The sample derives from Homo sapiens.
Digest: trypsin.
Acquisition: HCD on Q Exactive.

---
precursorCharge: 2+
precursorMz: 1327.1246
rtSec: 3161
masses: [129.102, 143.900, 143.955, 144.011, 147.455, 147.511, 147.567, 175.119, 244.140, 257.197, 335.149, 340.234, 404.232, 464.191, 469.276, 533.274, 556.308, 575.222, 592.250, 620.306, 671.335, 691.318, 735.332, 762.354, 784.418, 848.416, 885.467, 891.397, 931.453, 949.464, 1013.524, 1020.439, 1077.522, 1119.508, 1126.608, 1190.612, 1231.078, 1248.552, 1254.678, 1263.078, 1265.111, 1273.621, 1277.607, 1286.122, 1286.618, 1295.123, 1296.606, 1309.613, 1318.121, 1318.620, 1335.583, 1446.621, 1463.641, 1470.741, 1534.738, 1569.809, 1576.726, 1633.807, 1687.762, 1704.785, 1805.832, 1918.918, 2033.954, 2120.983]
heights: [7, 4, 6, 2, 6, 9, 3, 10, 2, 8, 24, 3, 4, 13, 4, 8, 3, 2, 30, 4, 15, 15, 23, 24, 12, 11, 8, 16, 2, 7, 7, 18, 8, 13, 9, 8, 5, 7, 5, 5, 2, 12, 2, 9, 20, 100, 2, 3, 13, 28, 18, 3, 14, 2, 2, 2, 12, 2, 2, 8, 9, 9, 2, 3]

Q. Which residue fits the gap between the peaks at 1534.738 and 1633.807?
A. The gap is 99.069, which matches valine (V), residue mass 99.068.

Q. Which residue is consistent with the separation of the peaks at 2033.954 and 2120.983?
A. The gap equals 87.029 and corresponds to serine (S), which has a residue mass of 87.032.

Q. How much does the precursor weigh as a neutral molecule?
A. Using (m/z − 1.00728) × 2, the mass is 2652.235 Da.

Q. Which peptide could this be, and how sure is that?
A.
1) KKM[Oxidation]ESDLTQLQSEVEEAVQEC[Carbamidomethyl]R (99%)

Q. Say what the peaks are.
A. 1295.12 p-CH4SO^2 | 592.25 y4 | 1318.62 p-NH3^2 | 762.35 y6 | 335.15 y2 | 735.33 b6 | 1335.58 y11 | 1020.44 y8 | 891.40 y7 | 691.32 y5 | 671.34 b6-CH4SO | 1463.64 y12 | 1119.51 y9 | 464.19 y3 | 1318.12 p-H2O^2 | 1576.73 y13 | 784.42 b7-CH4SO | 848.42 b7 | 175.12 y1 | 1918.92 y16 | 1126.61 b10-CH4SO | 1805.83 y15 | 257.20 b2 | 533.27 b4 | 1704.79 y14 | 1077.52 b9 | 1190.61 b10 | 885.47 b8-CH4SO | 1013.52 b9-CH4SO | 949.46 b8 | 1248.55 y10 | 1231.08 y21-CH4SO^2 | 1263.08 y21^2 | 469.28 b4-CH4SO | 620.31 b5 | 404.23 b3 | 1446.62 y12-NH3 | 556.31 b5-CH4SO | 2120.98 y18 | 340.23 b3-CH4SO | 575.22 y4-NH3 | 1534.74 b13 | 1633.81 b14 | 2033.95 y17 | 931.45 b8-H2O | 1569.81 b14-CH4SO | 1687.76 y14-NH3 | 1470.74 b13-CH4SO

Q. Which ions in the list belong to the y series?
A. y1, y2, y3, y4, y5, y6, y7, y8, y9, y10, y11, y12, y13, y14, y15, y16, y17, y18 and y21.